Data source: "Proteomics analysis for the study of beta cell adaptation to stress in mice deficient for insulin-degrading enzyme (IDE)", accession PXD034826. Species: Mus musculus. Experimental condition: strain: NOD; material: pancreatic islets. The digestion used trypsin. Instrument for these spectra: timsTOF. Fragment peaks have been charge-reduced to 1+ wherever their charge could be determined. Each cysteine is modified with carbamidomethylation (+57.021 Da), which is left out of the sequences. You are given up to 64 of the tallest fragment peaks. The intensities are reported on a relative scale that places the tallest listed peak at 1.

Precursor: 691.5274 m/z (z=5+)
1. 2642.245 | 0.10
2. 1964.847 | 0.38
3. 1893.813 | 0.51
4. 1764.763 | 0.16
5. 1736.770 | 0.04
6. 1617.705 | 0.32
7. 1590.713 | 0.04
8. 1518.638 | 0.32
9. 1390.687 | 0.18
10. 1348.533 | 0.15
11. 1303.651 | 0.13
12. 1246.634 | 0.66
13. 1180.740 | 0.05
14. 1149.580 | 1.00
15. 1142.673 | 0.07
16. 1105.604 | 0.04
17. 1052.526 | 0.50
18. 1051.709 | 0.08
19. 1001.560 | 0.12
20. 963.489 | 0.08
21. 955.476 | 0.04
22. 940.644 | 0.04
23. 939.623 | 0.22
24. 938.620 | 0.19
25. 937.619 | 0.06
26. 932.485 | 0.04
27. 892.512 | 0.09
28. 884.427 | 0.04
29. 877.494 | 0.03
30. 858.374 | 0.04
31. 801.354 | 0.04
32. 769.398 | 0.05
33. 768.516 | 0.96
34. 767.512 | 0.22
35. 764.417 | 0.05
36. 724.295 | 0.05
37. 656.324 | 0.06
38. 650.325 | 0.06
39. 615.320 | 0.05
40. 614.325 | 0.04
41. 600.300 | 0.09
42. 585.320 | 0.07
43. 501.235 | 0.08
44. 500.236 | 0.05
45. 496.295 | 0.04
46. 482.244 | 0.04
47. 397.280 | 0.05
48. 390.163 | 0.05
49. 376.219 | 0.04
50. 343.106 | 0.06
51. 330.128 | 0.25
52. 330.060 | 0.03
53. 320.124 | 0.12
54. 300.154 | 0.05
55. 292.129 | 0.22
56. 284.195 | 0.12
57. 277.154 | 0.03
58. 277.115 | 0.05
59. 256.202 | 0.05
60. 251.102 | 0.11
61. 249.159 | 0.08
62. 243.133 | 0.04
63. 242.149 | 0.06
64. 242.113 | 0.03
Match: SYIEGYVPSQADVAVFEAVSGPPPADLCHALR with a calcium ion in place of two protons (+37.947 Da) (unlocalised), good, 90%
Source protein: Elongation factor 1-beta (Eef1b, O70251); Neutral mass: 3452.601 Da
Annotated peaks: 242.113 -> internal-SGP | 243.133 -> internal-IE | 249.159 -> internal-YI-CO | 251.102 -> b2 | 277.115 -> internal-FE | 277.154 -> internal-YI | 300.154 -> internal-IEG | 496.295 -> y4 | 656.324 -> y5 | 884.427 -> y7 | 955.476 -> y8 | 1052.526 -> y9 | 1149.580 -> y10 | 1246.634 -> y11 | 1303.651 -> y12 | 1348.533 -> b12 | 1390.687 -> y13 | 1518.638 -> b14 | 1617.705 -> b15 | 1736.770 -> a16 | 1764.763 -> b16 | 1893.813 -> b17 | 1964.847 -> b18 | 2642.245 -> y25